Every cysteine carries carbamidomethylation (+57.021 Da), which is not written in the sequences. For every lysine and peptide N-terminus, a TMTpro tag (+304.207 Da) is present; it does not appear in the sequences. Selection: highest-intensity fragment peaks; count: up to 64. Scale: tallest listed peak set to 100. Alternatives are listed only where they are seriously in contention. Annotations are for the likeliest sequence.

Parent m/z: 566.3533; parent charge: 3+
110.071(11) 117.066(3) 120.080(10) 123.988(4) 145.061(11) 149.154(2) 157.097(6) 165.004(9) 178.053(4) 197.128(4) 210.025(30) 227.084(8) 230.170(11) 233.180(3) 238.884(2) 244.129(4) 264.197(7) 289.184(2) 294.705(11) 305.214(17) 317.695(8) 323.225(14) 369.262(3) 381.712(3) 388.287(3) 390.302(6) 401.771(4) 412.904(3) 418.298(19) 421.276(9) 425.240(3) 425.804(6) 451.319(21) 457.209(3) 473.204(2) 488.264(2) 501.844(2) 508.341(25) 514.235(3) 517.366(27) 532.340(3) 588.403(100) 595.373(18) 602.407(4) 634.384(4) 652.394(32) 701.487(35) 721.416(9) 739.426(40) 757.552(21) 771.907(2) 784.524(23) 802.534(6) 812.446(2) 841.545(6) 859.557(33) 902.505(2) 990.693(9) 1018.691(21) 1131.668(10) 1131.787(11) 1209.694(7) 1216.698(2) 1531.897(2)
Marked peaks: 451.32 is y1 +K | 508.34 is y2 +G | 595.37 is y3 +S | 652.39 is y4 +G | 739.43 is y5 +S | 418.30 is b1 +L | 517.37 is b2 +V | 588.40 is b3 +A | 701.49 is b4 +I | 802.53 is b5 +T | 859.56 is b6 +G | 289.18 is y3-H2O^2 | 634.38 is y4-H2O | 317.70 is y4-H2O^2 | 721.42 is y5-H2O | 784.52 is b5-H2O | 841.55 is b6-H2O | 390.30 is a1 | 117.07 is int SG-CO | 145.06 is int SG | 157.10 is int GV | 244.13 is int GVS | 305.21 is whole tag
Putative IDs:
* LVAITGVSGSGK | 99%
Mods: only the fixed ones | Chemical formula: C63[13C]14H135N15[15N]4O22 | Calculated mass: 1696.0380 Da | Precursor error: +0.0 ppm | Share of listed intensity explained: 62%

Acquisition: enzyme=trypsin. Instrument: Orbitrap Exploris 480. Fragment m/z values are singly charged equivalents where a charge could be assigned, and as recorded otherwise.